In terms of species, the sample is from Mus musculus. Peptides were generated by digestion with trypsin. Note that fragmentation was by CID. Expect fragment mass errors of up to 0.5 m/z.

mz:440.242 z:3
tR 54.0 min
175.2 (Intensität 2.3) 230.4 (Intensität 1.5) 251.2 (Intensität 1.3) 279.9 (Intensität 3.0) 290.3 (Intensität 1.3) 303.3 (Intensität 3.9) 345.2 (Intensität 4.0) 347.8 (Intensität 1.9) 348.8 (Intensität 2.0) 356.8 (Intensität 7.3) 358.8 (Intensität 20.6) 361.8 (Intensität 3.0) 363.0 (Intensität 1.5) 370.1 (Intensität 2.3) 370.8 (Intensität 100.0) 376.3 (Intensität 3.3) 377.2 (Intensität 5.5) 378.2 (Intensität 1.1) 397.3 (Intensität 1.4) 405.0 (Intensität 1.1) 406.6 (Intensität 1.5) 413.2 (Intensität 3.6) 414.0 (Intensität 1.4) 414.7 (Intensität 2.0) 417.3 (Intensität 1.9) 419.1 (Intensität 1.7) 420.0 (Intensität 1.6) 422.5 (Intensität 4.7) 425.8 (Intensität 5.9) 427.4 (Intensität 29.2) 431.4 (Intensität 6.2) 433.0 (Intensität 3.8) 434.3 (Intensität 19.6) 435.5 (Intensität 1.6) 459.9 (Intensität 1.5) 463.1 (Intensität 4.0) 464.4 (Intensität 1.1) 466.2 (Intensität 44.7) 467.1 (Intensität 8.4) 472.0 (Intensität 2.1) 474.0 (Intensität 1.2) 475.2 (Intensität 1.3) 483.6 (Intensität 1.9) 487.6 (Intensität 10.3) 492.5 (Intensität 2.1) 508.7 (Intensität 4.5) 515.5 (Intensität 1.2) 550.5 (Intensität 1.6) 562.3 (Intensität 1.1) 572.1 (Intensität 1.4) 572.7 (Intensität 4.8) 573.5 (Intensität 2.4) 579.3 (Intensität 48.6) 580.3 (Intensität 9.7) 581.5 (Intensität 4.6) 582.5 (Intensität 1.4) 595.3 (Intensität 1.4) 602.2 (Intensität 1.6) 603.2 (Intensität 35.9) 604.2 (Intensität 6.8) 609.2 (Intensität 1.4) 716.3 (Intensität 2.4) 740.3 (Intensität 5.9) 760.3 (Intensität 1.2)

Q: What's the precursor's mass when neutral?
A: A neutral mass of 1317.704 Da follows from (m/z − 1.00728) × 3.

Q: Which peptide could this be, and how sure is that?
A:
1. [+229.1629]-FPEHLYQR: 99%

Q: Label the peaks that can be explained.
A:
175.2 y1
358.8 y5^2
370.8 b4^2
377.2 b1
378.2 b1 isotope
427.4 b5^2
434.3 p-H2O^3
466.2 y3
467.1 y3 isotope
472.0 y7^2
508.7 b6^2
572.7 b7^2
579.3 y4
580.3 y4 isotope
603.2 b3
604.2 b3 isotope
716.3 y5
740.3 b4

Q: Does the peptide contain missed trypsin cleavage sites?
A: Missed cleavages: none.

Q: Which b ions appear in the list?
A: b1, b3, b4, b5, b6 and b7.

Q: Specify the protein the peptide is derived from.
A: Dihydropyrimidinase-related protein 1 (Crmp1, P97427), residues 474 to 481.

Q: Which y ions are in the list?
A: y1, y3, y4, y5 and y7.